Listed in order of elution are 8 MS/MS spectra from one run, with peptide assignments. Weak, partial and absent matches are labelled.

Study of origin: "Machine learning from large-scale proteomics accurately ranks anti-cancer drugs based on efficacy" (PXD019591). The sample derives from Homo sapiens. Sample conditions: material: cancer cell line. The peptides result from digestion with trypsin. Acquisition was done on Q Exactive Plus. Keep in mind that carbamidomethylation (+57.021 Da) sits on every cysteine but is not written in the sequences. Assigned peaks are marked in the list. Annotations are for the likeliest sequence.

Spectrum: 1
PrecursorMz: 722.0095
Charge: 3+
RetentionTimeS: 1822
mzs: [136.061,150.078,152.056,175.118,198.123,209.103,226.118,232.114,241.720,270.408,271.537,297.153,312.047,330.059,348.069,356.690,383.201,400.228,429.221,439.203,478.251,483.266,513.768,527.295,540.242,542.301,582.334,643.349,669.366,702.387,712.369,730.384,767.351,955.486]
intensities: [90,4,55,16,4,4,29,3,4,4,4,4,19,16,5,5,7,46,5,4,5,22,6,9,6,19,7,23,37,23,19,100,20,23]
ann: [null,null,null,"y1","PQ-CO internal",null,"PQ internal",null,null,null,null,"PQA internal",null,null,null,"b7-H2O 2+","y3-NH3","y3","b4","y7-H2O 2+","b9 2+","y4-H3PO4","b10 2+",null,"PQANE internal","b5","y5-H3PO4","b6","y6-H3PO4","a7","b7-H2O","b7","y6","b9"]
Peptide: RQGSITSPQANEQSVT[Phospho]PQR
Confidence: 99%
Theoretical neutral mass: 2163.0070 Da
Mass error: -0.1 ppm
Intensity explained: 66%
Backbone bonds with an ion: 9 of 18
Source protein: Serine/arginine repetitive matrix protein 2 (SRRM2, Q9UQ35)
Stretches of unproven order: R1-S4, P8-Q9, N11-Q13, S14-T16, P17-Q18

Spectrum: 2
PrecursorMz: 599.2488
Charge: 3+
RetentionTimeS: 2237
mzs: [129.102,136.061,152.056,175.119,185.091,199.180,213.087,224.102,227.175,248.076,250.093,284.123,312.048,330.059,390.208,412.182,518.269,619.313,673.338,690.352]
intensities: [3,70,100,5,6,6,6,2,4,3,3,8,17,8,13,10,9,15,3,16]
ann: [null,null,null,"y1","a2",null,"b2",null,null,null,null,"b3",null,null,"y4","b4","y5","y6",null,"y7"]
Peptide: DPAQPM[Oxidation]S[Phospho]PGEATQSGAR
Confidence: 65%
Runners-up: DPAQPMS[Phospho]P[Oxidation]GEATQSGAR - 30%
Source protein: Myb-binding protein 1A (MYBBP1A, Q9BQG0)

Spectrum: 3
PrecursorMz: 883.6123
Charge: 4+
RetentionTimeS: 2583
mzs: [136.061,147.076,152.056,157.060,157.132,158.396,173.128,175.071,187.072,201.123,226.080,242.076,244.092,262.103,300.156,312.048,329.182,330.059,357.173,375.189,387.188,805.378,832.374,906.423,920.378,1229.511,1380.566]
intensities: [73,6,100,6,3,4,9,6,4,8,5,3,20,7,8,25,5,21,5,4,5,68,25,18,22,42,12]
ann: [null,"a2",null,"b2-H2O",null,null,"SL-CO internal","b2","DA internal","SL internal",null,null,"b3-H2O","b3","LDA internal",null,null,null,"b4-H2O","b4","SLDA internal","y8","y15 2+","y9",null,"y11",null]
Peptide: SSSLDALDADSEGEGHS[Phospho]EPSHICYTPGSQSSSR with an M+1 precursor
Confidence: 30%
Runners-up: SSSLDALDADS[Phospho]EGEGHSEPSHICYTPGSQSSSR with an M+1 precursor - 25%; none of these - 45%

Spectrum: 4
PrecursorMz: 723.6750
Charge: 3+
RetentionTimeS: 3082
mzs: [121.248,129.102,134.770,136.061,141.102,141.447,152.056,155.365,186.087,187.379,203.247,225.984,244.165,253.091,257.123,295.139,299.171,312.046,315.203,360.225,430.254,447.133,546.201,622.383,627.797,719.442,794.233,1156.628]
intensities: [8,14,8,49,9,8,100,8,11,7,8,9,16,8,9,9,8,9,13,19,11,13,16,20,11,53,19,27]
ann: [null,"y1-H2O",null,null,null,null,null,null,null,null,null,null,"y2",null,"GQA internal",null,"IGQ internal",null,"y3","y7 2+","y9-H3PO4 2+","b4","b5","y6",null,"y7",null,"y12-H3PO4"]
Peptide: TDDDVIGQAPAEAS[Phospho]PPPIAPK
Confidence: 90%
Theoretical neutral mass: 2168.0038 Da
Mass error: -0.3 ppm
Intensity explained: 44%
Backbone bonds with an ion: 6 of 20
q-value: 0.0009
Source protein: Cordon-bleu protein-like 1 (COBLL1, Q53SF7)
Stretches of unproven order: T1-D4, I6-S14, P16-I18, P20-K21

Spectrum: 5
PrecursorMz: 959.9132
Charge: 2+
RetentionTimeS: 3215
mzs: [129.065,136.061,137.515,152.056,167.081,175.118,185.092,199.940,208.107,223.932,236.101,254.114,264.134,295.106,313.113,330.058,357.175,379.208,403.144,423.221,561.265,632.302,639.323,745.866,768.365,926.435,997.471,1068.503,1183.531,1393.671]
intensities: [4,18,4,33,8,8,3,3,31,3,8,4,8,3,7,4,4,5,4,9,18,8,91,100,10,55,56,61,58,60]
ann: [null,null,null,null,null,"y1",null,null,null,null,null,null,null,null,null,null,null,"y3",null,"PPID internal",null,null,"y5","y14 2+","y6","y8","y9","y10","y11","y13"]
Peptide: SSSS[Phospho]PPIDAASAEPYGFR
Confidence: 50%
Runners-up: SSS[Phospho]SPPIDAASAEPYGFR - 20%; S[Phospho]SSSPPIDAASAEPYGFR - 15%; SS[Phospho]SSPPIDAASAEPYGFR - 15%
Source protein: Microtubule-associated protein 1B (MAP1B, P46821)

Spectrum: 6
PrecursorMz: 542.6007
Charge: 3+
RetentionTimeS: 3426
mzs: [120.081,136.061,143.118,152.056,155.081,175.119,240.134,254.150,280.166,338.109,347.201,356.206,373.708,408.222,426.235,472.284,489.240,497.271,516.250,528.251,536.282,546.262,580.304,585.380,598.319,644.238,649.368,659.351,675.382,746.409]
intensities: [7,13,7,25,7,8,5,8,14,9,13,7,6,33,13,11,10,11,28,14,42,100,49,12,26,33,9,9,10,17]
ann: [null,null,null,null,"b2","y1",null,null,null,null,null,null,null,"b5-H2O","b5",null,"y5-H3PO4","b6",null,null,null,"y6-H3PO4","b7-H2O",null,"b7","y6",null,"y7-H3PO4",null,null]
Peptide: PGLSAATLASLGGTSS[Phospho]R
Confidence: 40%
Runners-up: PGLSAATLASLGGTS[Phospho]SR - 35%; PGLSAATLASLGGT[Phospho]SSR - 25%
Source protein: Leucine-rich repeat flightless-interacting protein 1 (LRRFIP1, Q32MZ4)

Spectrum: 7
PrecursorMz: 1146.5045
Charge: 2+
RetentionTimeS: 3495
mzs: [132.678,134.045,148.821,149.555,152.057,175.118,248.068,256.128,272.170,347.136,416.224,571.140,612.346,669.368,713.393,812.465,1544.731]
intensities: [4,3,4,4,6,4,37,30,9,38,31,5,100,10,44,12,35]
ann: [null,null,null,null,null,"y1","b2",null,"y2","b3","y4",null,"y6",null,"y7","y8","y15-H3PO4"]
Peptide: SCVVGFSSLSS[Phospho]CEVTPVGSPR
Confidence: 35%
Runners-up: SCVVGFSSLS[Phospho]SCEVTPVGSPR - 30%; SCVVGFSS[Phospho]LSSCEVTPVGSPR - 20%; SCVVGFS[Phospho]SLSSCEVTPVGSPR - 10%
Source protein: Keratin, type II cytoskeletal 80 (KRT80, Q6KB66)

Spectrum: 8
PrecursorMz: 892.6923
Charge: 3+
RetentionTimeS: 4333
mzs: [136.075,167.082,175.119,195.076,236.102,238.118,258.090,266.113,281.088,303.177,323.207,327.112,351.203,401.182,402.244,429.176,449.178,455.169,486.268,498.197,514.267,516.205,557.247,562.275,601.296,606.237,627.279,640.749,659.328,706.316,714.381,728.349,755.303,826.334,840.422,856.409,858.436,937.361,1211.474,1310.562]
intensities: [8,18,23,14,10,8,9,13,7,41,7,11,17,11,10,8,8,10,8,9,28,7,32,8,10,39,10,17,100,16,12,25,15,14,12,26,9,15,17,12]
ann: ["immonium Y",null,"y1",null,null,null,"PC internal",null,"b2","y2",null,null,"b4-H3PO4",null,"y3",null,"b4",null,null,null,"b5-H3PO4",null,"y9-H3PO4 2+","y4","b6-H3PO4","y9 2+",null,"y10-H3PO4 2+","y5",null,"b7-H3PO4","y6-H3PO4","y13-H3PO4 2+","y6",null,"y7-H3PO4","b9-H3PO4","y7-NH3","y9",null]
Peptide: LS[Phospho]PAYSLGSLTGAS[Phospho]PCQS[Phospho]PCVQR
Confidence: 95%
Theoretical neutral mass: 2675.0563 Da
Mass error: -0.5 ppm
Intensity explained: 73%
Backbone bonds with an ion: 9 of 22
Source protein: Pleckstrin homology-like domain family B member 1 (PHLDB1, Q86UU1)
Stretches of unproven order: L1-S2, P3-A4, Y5-S14, P15-Q17